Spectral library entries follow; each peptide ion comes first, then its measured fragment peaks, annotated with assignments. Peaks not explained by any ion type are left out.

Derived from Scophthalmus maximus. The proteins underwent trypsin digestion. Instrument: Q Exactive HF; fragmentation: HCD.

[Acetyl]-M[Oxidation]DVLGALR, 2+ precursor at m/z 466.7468
162.059;105 [a1]
175.119;108 [y1]
187.107;134 [internal DV-CO]
190.053;898 [b1]
215.101;46 [internal DV]
241.082;55 [b2-CH4SO]
271.179;29 [y2-NH3]
288.204;45 [y2]
305.080;433 [b2]
340.148;23 [b3-CH4SO]
359.240;43 [y3]
376.154;154 [a3]
399.236;29 [y4-NH3]
404.149;117 [b3]
416.261;493 [y4]
434.748;77 [prec-CH4SO++]
529.346;806 [y5]
628.414;210 [y6]
743.440;999 [y7]
Probability correct: 99%

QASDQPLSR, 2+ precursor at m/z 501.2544
172.108;90 [a2]
175.119;118 [y1]
182.093;86 [b2-H2O]
183.077;68 [b2-NH3]
200.103;84 [b2]
262.152;111 [y2]
331.124;37 [internal SDQ]
384.151;69 [b4-H2O]
385.136;118 [b4-NH3]
402.163;91 [b4]
472.288;729 [y4]
492.249;999 [prec-H2O++]
583.319;80 [y5-NH3]
600.349;218 [y5]
715.375;81 [y6]
802.406;336 [y7]
873.439;94 [y8]
Probability correct: 99%